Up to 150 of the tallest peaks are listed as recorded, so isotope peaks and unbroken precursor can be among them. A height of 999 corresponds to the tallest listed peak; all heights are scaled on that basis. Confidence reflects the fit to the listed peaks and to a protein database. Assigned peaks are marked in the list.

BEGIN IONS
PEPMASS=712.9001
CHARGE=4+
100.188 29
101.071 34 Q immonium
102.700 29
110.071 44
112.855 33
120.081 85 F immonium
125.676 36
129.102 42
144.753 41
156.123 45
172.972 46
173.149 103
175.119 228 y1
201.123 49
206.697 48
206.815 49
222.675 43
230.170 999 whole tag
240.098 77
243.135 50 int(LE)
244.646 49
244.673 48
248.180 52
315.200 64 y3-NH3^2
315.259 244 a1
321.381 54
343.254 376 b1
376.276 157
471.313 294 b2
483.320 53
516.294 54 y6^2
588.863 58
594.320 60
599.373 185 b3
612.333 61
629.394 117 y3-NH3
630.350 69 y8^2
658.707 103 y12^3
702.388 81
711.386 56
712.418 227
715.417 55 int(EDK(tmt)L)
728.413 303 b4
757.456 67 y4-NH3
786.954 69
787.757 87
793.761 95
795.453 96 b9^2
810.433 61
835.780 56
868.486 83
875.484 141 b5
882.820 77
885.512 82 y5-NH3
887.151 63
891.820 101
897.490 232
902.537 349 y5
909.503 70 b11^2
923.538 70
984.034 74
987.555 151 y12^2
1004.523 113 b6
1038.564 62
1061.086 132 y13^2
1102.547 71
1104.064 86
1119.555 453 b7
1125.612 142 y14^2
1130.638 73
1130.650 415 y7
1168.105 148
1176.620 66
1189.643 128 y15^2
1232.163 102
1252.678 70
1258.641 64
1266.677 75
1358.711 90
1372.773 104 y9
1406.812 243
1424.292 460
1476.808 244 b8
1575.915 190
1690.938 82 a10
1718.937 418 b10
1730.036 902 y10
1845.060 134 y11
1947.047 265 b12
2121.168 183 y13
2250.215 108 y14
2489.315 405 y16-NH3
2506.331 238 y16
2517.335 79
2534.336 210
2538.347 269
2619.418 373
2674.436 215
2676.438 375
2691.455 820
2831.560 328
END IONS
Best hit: (tmt)-LQQEFEDK(tmt)LEVEQQNK(tmt)R
Certainty: 99%
PTMs: a TMT 6/10/11-plex tag on the N-terminus, a TMT 6/10/11-plex tag on K8 and a TMT 6/10/11-plex tag on K16 | Calculated mass: 2847.5699 Da | Share of listed intensity explained: 55% | Bonds covered: 13 of 16 | From protein: Unconventional myosin-XVIIIa (MYO18A, A0A8C0TJ81) | Residues: 1385-1401 | Species: Canis lupus | Neutral mass: 2847.571 Da | Order not fixed by the main ion series: Q13-K16

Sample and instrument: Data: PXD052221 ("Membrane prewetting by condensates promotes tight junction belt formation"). The sample originates from Canis lupus familiaris. Conditions of this sample: strain: MDCK-II. Enzymatic digestion was performed using trypsin. Instrument = Orbitrap Fusion Lumos.